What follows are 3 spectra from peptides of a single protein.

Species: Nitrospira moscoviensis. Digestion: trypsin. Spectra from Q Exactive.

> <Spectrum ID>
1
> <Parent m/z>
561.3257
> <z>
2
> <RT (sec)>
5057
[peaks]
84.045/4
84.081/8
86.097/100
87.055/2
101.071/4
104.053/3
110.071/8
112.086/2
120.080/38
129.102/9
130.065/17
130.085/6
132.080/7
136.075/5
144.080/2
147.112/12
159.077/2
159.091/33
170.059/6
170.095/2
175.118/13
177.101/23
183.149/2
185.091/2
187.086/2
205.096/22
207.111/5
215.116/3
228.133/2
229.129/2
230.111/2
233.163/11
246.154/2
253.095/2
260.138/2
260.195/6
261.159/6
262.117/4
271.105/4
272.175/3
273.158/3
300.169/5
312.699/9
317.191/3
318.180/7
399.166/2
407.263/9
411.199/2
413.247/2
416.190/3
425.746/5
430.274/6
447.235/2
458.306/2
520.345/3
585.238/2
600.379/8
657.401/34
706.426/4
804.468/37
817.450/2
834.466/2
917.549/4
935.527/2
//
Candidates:
1. GFIFGGILAAR (prob. 99%)
Interpreted peaks: y1 at 175.118; y2 at 246.154; y3 at 317.191; y4 at 430.274; y6 at 600.379; y7 at 657.401; y8 at 804.468; y9 at 917.549; b2 at 205.096; b3 at 318.180; y2-NH3 at 229.129; y4-NH3 at 413.247; b2-H2O at 187.086; b3-H2O at 300.169; b4-H2O at 447.235; a2 at 177.101; int. GGI at 228.133; int. FI-CO at 233.163; int. FI at 261.159; int. FGG at 262.117; immonium L/I at 86.097; immonium R-NH3 at 112.086; immonium F at 120.080

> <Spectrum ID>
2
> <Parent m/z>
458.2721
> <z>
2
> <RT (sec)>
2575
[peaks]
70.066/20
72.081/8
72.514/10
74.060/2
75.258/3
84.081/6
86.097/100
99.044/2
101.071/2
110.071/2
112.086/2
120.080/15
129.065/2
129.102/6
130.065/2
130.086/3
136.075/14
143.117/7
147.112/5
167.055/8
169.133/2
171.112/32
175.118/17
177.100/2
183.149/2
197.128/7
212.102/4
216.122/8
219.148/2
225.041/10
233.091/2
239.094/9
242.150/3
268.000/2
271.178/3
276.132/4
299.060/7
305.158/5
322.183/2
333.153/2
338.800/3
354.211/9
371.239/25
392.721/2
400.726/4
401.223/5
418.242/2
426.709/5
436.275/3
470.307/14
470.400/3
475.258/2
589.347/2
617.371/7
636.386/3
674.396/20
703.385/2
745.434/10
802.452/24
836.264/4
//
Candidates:
1. LGAGFVPVR (prob. 99%)
Interpreted peaks: y1 at 175.118; y3 at 371.239; y4 at 470.307; y5 at 617.371; y6 at 674.396; y7 at 745.434; y8 at 802.452; b2 at 171.112; b3 at 242.150; y3-NH3 at 354.211; a2 at 143.117; int. GA-CO at 101.071; int. GA at 129.065; int. VP-CO at 169.133; int. VP at 197.128; int. AGF at 276.132; int. GAGF at 333.153; immonium P at 70.066; immonium V at 72.081; immonium L/I at 86.097; immonium R-NH3 at 112.086; immonium F at 120.080

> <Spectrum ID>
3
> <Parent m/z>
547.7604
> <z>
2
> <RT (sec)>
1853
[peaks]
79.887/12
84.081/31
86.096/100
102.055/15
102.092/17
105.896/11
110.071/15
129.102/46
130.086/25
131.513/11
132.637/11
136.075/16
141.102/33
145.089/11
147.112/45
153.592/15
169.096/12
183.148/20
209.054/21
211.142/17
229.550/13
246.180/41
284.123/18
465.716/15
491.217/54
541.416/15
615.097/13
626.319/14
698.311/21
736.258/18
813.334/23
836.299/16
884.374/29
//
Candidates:
1. LPADC[+57.0215]YEVK (prob. 99%)
Interpreted peaks: y1 at 147.112; y2 at 246.180; y5 at 698.311; y6 at 813.334; y7 at 884.374; y8++ at 491.217; b2 at 211.142; y1-H2O at 129.102; y1-NH3 at 130.086; a2 at 183.148; int. PA-CO at 141.102; int. PA at 169.096; int. PAD at 284.123; int. PADC[+57.0215]YE at 736.258; immonium K-NH3 at 84.081; immonium L/I at 86.096; immonium E at 102.055; immonium Y at 136.075

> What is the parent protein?
Adenine phosphoribosyltransferase (apt, A0A0K2G9E4).

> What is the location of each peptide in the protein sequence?
GFIFGGILAAR (62-72), LGAGFVPVR (73-81), LPADCYEVK (86-94).

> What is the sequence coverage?
Residue count: 29 covered of 174 total (17%).